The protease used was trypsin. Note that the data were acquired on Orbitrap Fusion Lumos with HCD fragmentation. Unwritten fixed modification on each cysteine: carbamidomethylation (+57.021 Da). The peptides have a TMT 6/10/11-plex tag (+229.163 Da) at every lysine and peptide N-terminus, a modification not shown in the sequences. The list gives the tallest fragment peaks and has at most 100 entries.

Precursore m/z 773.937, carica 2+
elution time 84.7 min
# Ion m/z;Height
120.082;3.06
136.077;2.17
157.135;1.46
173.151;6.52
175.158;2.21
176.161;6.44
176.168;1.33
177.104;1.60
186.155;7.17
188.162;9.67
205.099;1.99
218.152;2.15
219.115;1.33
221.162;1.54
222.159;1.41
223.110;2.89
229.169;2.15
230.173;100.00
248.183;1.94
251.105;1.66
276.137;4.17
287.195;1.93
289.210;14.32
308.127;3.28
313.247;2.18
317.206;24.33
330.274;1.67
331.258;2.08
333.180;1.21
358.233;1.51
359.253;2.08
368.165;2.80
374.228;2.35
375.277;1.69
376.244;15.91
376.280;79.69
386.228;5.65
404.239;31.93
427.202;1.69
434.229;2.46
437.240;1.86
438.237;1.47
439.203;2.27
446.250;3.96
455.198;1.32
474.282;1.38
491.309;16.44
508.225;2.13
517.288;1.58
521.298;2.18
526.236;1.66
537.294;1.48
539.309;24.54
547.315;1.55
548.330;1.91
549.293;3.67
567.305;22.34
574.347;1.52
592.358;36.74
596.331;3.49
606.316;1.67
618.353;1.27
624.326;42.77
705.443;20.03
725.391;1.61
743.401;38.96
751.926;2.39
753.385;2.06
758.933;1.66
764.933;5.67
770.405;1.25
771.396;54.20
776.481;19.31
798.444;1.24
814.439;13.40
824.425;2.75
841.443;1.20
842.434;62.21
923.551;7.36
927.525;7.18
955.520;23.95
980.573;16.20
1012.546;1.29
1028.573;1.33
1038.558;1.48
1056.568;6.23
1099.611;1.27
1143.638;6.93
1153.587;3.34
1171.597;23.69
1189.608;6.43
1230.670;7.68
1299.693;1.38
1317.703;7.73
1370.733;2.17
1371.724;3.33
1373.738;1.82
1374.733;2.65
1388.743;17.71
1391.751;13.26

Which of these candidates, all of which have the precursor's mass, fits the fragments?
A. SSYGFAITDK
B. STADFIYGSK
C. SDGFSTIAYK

SSYGFAITDK, option A.

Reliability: 99%
Annotation: imm. F = 120.082 | imm. Y = 136.077 | int. GF-CO = 177.104 | int. GF = 205.099 | int. FA = 219.115 | int. SY-CO = 223.110 | tag ion = 230.173 | int. SY = 251.105 | int. GFA = 276.137 | a1 = 289.210 | int. SYG = 308.127 | b1 = 317.206 | y1-NH3 = 359.253 | int. YGF = 368.165 | a2 = 376.244 | y1 = 376.280 | b2-H2O = 386.228 | b2 = 404.239 | int. YGFA = 439.203 | int. SYGF = 455.198 | y2-NH3 = 474.282 | y2 = 491.309 | a3 = 539.309 | b3-H2O = 549.293 | b3 = 567.305 | y3-H2O = 574.347 | y3 = 592.358 | a4 = 596.331 | b4-H2O = 606.316 | b4 = 624.326 | y4 = 705.443 | a5 = 743.401 | b5-H2O = 753.385 | precursor-H2O(2+) = 764.933 | b5 = 771.396 | y5 = 776.481 | a6 = 814.439 | b6-H2O = 824.425 | b6 = 842.434 | y6 = 923.551 | a7 = 927.525 | b7 = 955.520 | y7 = 980.573 | a8 = 1028.573 | b8-H2O = 1038.558 | b8 = 1056.568 | y8 = 1143.638 | b9-H2O = 1153.587 | b9 = 1171.597 | y9 = 1230.670